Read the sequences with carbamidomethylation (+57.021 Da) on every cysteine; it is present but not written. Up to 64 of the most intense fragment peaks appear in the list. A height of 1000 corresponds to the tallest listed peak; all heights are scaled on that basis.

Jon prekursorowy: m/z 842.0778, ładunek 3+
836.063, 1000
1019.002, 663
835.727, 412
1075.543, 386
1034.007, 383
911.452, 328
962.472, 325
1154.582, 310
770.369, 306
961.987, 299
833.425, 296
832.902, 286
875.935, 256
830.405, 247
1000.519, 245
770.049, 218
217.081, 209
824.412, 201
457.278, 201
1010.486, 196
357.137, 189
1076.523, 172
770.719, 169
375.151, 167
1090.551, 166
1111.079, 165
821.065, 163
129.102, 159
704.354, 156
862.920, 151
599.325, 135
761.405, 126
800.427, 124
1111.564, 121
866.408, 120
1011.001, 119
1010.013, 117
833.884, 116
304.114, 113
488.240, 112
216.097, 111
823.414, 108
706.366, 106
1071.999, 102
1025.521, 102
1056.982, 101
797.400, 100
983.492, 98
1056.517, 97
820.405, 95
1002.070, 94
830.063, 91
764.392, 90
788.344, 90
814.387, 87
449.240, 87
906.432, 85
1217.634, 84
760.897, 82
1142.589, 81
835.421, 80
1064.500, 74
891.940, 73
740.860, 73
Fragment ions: y(4) at 449.24; y(7) +GTV at 706.37; y(8) +C at 866.41; y(13)²⁺ at 704.35; y(14)²⁺ +I at 760.90; y(16)²⁺ +TE at 875.94; y(17)²⁺ +A at 911.45; y(18)²⁺ +T at 961.99; y(19)²⁺ +N at 1019.00; y(20)²⁺ +L at 1075.54; y(21)²⁺ +A at 1111.08; y(22)²⁺ +S at 1154.58; b(2) +TD at 217.08; b(3) +S at 304.11; b(4) +A at 375.15; b(5) +L at 488.24; y(1)-H2O at 129.10; y(19)-H2O²⁺ at 1010.01; y(19)-NH3²⁺ at 1010.49; b(4)-H2O at 357.14; parent-H2O³⁺ at 836.06; int. NT at 216.10; y(14)²⁺ M+1 at 761.41
Candidate: TDSALNTATEIKDGLQCGTVSSQK
Assignment confidence: very high, 99%
Modifications: only the fixed ones
Share of listed intensity explained: 46%
Bond coverage: 12 of 23

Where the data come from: The sample: run type: standard. MS2 fragmentation method: HCD. Origin: chemical peptide synthesis.